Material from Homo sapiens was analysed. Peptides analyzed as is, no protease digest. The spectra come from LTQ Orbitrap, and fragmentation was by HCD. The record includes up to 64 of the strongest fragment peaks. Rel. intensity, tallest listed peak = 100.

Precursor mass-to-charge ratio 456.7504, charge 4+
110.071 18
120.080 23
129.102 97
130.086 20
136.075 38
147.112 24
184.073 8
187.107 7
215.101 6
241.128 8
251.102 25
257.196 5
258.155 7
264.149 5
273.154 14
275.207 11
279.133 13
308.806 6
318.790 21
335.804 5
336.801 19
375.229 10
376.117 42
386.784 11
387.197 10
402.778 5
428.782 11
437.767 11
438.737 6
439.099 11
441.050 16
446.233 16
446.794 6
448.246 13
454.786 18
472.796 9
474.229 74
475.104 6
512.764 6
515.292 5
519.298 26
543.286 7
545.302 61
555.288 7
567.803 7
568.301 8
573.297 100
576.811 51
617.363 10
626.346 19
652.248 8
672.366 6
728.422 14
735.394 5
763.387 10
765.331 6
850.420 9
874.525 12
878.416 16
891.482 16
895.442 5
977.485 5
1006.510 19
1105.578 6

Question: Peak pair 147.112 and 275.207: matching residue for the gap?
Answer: The spacing of 128.095 matches lysine (K), whose residue mass is 128.095.

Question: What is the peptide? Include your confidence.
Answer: TRESVVDYCNRLLKK, probability 0.99

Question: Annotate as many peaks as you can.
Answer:
y(1) 147.112
y(2) 275.207
y(7) 874.525
y(7)^2 437.767
y(8)^2 519.298
y(9)^2 576.811
y(10)^2 626.346
b(2) 258.155
b(3) 387.197
b(4) 474.229
b(5) 573.297
b(6) 672.366
y(1)-18 129.102
y(1)-17 130.086
y(2)-18 257.196
y(9)-18^2 567.803
y(9)-17^2 568.301
b(2)-17 241.128
b(5)-18 555.288
a(4) 446.233
a(5) 545.302
Y immonium 136.075

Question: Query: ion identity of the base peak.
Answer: Ion b(5) is the peak at m/z 573.297: the first 5 residues (TRESV), charge 1+.

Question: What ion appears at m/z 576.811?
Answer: m/z 576.811, ion y(9)^2, the last 9 residues (DYCNRLLKK), charge 2+.

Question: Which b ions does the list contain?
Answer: b2, b3, b4, b5 and b6.

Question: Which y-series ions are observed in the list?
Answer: y1, y2, y7, y8, y9 and y10.